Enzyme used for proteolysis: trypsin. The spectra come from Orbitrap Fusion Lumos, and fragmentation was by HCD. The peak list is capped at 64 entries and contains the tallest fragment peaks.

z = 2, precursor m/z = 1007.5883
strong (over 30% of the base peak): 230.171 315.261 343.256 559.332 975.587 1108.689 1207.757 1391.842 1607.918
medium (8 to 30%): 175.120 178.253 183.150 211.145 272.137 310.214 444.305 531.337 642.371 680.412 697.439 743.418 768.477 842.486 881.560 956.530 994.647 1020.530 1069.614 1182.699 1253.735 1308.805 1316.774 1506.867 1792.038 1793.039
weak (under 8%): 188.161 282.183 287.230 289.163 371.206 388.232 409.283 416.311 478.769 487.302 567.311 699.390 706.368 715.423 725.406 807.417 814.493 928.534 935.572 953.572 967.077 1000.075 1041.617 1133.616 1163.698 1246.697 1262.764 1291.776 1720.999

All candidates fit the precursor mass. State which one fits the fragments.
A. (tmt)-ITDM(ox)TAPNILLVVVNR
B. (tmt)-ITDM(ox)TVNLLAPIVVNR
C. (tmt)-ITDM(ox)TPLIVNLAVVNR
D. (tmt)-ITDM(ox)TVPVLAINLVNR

B, i.e. (tmt)-ITDM(ox)TVNLLAPIVVNR.

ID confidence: near certain
Interpreted peaks: 175.120 y1+, 289.163 y2+, 388.232 y3+, 487.302 y4+, 697.439 y6+, 768.477 y7+, 881.560 y8+, 994.647 y9+, 1108.689 y10+, 1207.757 y11+, 1308.805 y12+, 343.256 b1+, 444.305 b2+, 559.332 b3+, 706.368 b4+, 807.417 b5+, 1020.530 b7+, 1133.616 b8+, 1246.697 b9+, 272.137 y2-NH3+, 371.206 y3-NH3+, 680.412 y6-NH3+, 1291.776 y12-NH3+, 1391.842 y13-CH4SO+, 1506.867 y14-CH4SO+, 1607.918 y15-CH4SO+, 642.371 b4-CH4SO+, 743.418 b5-CH4SO+, 842.486 b6-CH4SO+, 956.530 b7-CH4SO+, 1069.614 b8-CH4SO+, 1182.699 b9-CH4SO+, 1253.735 b10-CH4SO+, 315.261 a1+, 416.311 a2+, 531.337 a3+, 975.587 prec-CH4SO++, 183.150 internal-PI-CO, 211.145 internal-PI, 282.183 internal-LAP, 310.214 internal-PIV, 409.283 internal-PIVV, 230.171 intact tag